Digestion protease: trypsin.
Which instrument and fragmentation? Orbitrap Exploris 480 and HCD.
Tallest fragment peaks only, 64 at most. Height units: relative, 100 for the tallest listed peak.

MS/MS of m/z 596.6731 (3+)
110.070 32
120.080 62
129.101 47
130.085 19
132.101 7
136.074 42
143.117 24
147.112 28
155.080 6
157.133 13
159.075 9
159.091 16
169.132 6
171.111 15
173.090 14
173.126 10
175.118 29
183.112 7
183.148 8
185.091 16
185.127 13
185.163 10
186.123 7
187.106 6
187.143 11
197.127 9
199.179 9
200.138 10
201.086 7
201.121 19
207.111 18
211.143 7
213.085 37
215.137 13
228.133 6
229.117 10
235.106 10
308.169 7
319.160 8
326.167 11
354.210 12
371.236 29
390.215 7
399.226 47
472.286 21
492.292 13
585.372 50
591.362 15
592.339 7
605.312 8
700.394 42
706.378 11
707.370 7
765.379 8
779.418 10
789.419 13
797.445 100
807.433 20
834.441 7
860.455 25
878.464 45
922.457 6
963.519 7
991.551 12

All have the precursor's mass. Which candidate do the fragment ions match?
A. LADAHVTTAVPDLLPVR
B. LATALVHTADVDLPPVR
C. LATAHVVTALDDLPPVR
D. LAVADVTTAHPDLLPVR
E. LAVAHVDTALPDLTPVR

LAVAHVDTALPDLTPVR, listed as E. Match counts for b and y ions: 5 for A, 5 for B, 5 for C, 5 for D and 15 for E.

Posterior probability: 99%
Assignments:
mz,ion
797.445,y7
585.372,y5
399.226,y7^2
878.464,b9
700.394,y6
213.085,internal-PD
110.070,imm(H)
371.236,y3
175.118,y1
860.455,b9-18
143.117,internal-AV-28
472.286,y4
807.433,b8
201.121,internal-DL-28
185.091,internal-PD-28
591.362,b6
171.111,internal-AV
173.090,internal-TA
157.133,a2
185.127,b2
789.419,b8-18
492.292,b5
215.137,internal-LT
991.551,b10
354.210,y3-17
187.143,internal-LT-28
326.167,internal-LPD
706.378,b7
229.117,internal-DL
197.127,internal-PV
183.148,internal-LP-28
211.143,internal-LP
186.123,y3^2
390.215,y7-18^2
308.169,internal-VAH
155.080,internal-TA-18
169.132,internal-PV-28
228.133,y4-17^2